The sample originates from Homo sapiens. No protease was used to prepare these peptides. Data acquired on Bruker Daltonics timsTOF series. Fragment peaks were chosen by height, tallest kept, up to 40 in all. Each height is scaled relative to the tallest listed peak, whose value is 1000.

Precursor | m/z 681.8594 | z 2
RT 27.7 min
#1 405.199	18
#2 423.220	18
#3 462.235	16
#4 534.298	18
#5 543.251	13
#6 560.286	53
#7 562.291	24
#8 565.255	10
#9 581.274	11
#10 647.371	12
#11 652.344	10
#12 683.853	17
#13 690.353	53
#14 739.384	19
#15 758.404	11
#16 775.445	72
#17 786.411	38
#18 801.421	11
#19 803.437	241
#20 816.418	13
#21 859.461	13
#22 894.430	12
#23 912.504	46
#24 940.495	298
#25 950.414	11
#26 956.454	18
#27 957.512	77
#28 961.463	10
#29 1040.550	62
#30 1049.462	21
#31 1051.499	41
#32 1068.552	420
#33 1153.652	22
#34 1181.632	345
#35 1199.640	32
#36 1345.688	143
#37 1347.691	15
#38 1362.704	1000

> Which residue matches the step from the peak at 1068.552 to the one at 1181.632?
Subtraction gives 113.080, which matches the residue mass of leucine or isoleucine (L/I) (113.084).

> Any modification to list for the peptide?
No reportable modification.

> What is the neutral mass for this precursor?
It comes to 1361.704 Da, via (m/z − 1.00728) × 2.

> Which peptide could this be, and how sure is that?
#1 RYLEQLHQLY (secure)

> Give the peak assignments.
1362.704 parent | 1068.552 b8 | 1181.632 b9 | 940.495 b7 | 803.437 b6 | 775.445 a6 | 1040.550 a8 | 690.353 b5 | 912.504 a7 | 786.411 b6-NH3 | 562.291 b4 | 1153.652 a9 | 423.220 y3 | 534.298 a4 | 462.235 b7-NH3 2+ | 543.251 y4-NH3 | 801.421 y6

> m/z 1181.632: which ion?
m/z 1181.632, ion b9, the first 9 residues (RYLEQLHQL), charge 1+.